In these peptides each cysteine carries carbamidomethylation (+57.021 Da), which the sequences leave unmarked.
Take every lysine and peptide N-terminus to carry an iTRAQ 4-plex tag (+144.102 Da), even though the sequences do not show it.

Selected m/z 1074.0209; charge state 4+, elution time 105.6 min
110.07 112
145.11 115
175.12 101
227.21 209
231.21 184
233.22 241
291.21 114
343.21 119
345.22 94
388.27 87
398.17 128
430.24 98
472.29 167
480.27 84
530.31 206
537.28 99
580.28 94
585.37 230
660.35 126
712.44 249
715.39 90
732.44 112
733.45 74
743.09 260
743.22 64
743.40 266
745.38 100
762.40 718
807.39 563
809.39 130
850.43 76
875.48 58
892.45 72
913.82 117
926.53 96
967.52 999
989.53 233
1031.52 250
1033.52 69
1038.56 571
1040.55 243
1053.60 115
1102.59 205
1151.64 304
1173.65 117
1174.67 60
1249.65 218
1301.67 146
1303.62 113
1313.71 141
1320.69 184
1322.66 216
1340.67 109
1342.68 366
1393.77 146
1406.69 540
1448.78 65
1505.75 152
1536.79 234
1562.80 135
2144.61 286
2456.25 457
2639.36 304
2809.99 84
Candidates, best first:
1. VVELFHGM(ox)GFEVADGPEIEDDFHNFQALNIPANHPAR 99%
Mods: oxidation on M8
Monoisotopic mass: 4292.0507 Da
Precursor mass error: +0.9 ppm
Share of listed intensity explained: 31%
Bonds covered: 18 of 36
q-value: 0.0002
From protein: Phenylalanine--tRNA ligase alpha subunit (pheS, Q5F9U0)
Residues: 120-156
Observed mass: 4292.054 Da
Fragment assignments: y1 (175.12); y3 (343.21); y4 (480.27); y7 (762.40); y8 (875.48); y9 (989.53); y10 (1102.59); y11 (1173.65); y13 (1448.78); y14 (1562.80); y15^2+ (850.43); b3 (472.29); b4 (585.37); b5 (732.44); b7 (926.53); b8^2+ (537.28); b11 (1406.69); b12 (1505.75); y7-17 (745.38); b11-64 (1342.68); imm(H) (110.07); whole tag (145.11)

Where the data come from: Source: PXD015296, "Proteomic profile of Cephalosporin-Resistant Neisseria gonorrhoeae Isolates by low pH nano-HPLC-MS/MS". The sample under study is from Neisseria gonorrhoeae. The sample: material: cells; medium: GC agar; time: 20 h growth; extract: whole-cell lysate, tryptic peptides; itraq channels: reference strain ATCC 49226 (114) and three cephalosporin-resistant clinical isolates (115, 116, 117). Proteins were proteolysed with trypsin. For these measurements the instrument was Q Exactive.